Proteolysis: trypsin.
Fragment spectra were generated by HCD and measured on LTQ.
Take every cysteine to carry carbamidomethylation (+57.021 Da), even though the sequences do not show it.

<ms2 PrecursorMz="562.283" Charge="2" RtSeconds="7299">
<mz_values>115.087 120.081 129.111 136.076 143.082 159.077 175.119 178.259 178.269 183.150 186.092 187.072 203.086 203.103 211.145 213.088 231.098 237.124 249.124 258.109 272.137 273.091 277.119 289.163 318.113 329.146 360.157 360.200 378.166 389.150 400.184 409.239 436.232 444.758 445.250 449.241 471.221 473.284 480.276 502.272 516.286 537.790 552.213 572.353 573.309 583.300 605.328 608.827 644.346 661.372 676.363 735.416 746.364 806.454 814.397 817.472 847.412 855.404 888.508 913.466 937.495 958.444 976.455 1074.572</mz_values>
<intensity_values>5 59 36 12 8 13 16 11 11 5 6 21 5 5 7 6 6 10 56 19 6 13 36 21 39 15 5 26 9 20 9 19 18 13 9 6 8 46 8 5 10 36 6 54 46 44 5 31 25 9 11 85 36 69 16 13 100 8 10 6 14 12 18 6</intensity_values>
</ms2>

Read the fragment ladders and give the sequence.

Precursor m/z = 562.283, charge = 2+, neutral mass = 1122.551 Da.

y-ion ladder, read starting at the C-terminus, from H2O plus a proton (19.018):
y1 175.119: +156.101 = R
y? 289.163: +114.044 = a mass that would fit N, or G + G
y? 360.200: +71.037 = A
y? 473.284: +113.084 = L/I
y? 572.353: +99.069 = V
y? 735.416: +163.063 = Y
y? 806.454: +71.038 = A
y? 937.495: +131.041 = M
Difference between MH+ and the last y ion: 186.06 = a mass that would fit W, or A + D, or E + G

b series | from N-terminus | start H+ (1.007):
b? 187.072: +186.065 = a mass that would fit W, or A + D, or E + G
b? 318.113: +131.041 = M
b? 389.150: +71.037 = A
b? 552.213: +163.063 = Y

That gives [186.065 Da]MAYVLA[114.044 Da]R; these steps do not settle the rest. Any L could be I.

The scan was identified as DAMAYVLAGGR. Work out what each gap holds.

DA weighs 186.064, for the gap of 186.065.
GG weighs 114.043, for the gap of 114.044.
Total: 1122.549 Da calculated, 1122.551 Da from the precursor.

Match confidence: secure
Annotated peaks: 735.42: y7 | 806.45: y8 | 572.35: y6 | 473.28: y5 | 318.11: b3 | 360.20: y4 | 187.07: b2 | 289.16: y3 | 389.15: b4 | 175.12: y1 | 937.50: y9 | 159.08: a2 | 136.08: imm(Y) | 552.21: b5 | 272.14: y3-17
Likely co-fragmented peptide: FETYFFNR [z=2] - 277.12: b2 | 378.17: b3 | 436.23: y3 | 583.30: y4 | 746.36: y5 | 847.41: y6 | 976.46: y7